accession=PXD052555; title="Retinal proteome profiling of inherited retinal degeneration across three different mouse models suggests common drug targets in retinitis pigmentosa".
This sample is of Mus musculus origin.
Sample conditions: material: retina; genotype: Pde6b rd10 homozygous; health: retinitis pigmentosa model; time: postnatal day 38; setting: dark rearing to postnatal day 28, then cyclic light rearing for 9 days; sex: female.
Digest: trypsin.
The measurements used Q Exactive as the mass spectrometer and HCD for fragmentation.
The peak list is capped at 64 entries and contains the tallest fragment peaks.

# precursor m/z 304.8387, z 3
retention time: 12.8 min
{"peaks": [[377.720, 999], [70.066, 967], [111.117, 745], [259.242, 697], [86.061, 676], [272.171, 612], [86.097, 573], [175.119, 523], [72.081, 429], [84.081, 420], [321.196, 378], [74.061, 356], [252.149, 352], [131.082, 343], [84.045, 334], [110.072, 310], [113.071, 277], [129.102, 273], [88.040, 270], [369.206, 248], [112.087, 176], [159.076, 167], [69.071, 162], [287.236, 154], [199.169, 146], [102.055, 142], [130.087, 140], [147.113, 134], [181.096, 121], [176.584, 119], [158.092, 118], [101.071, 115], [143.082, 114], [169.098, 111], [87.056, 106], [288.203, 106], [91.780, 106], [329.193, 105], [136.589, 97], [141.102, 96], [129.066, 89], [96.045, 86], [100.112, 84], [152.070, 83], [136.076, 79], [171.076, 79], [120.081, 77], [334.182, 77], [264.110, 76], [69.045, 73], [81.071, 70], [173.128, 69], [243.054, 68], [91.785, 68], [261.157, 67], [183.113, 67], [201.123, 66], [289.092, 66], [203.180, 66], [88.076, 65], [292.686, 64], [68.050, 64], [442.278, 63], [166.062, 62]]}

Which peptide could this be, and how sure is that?
1. GTP(ox)GVRGPR, 90%

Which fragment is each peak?
175.119 y1; 272.171 y2; 136.589 y2++; 329.193 y3; 292.686 y5++; 321.196 y6++; 377.720 y7++; 252.149 y7+++; 159.076 b2; 158.092 y1-NH3; 369.206 y7-NH3++; 131.082 a2; 70.066 imm P; 72.081 imm V; 74.061 imm T; 112.087 imm R-NH3